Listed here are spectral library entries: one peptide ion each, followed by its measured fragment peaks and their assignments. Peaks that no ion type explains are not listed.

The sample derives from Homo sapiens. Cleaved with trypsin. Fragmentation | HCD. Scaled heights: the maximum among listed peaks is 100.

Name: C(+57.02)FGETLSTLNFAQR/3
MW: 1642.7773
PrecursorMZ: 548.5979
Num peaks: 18
101.07 18 Imm-Q
120.08 69 Imm-F
133.04 14 a1
175.12 25 y1
201.12 12 int LS
280.11 29 a2
303.18 14 y2
308.10 18 b2
374.21 40 y3
521.28 45 y4
577.21 13 b5-H2O
595.22 17 b5
618.30 19 y5-NH3
635.32 100 y5
708.30 10 b6
748.41 30 y6
849.45 14 y7
936.48 15 y8
How sure: 0.99